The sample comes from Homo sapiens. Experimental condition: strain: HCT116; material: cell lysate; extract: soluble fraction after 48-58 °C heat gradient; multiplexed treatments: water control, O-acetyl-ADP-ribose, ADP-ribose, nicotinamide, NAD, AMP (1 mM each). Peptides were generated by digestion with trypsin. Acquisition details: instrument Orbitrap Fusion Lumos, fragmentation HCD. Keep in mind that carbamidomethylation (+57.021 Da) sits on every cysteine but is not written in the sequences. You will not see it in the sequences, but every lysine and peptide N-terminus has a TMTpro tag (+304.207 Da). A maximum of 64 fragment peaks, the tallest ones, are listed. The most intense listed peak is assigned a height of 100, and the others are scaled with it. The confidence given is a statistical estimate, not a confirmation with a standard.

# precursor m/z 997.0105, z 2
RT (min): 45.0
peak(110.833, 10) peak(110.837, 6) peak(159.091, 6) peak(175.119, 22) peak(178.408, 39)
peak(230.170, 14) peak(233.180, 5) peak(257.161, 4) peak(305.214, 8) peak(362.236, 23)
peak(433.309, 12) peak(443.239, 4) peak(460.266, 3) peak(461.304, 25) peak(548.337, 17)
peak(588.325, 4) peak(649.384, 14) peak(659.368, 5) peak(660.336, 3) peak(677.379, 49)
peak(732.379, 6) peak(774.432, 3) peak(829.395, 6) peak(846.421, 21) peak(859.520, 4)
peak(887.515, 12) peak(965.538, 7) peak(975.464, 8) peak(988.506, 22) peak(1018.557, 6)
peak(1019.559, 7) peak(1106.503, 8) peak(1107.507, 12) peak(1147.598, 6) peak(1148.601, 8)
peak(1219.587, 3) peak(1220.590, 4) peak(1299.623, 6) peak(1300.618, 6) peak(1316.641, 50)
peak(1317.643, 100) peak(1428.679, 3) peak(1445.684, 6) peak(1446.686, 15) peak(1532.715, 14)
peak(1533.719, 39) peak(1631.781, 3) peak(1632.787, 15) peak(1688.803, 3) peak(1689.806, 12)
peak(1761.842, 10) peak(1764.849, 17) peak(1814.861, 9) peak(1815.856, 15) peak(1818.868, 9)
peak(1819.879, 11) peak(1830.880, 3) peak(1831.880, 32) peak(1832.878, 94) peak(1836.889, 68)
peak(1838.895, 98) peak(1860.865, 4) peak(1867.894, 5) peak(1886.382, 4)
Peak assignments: [(1316.64, "y12"), (677.38, "b4"), (461.30, "b2"), (362.24, "b1"), (175.12, "y1"), (846.42, "y8"), (548.34, "b3"), (1532.72, "y14"), (649.38, "a4"), (433.31, "a2"), (887.52, "b6"), (975.46, "y9"), (1106.50, "y10"), (305.21, "tag ion"), (1019.56, "b7 iso1"), (1300.62, "y12-NH3 iso1"), (1018.56, "b7"), (732.38, "y7"), (1445.68, "y13"), (159.09, "immonium W"), (829.40, "y8-NH3"), (1147.60, "b8"), (1299.62, "y12-NH3"), (659.37, "b4-H2O"), (443.24, "y3-NH3"), (588.33, "y5"), (1220.59, "y11 iso1"), (257.16, "y2-NH3"), (859.52, "a6"), (1219.59, "y11"), (1631.78, "y15"), (774.43, "b5"), (460.27, "y3")]
Candidate: GVSEPLMENGSGAWVR
Certainty: 0.99
Mods: only the fixed ones | Error: +0.2 ppm | Share of listed intensity explained: 35% | Bond coverage: 12 of 15 | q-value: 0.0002 | Protein match: Lysosomal alpha-mannosidase (MAN2B1, O00754) | Neutral mass: 1992.006 Da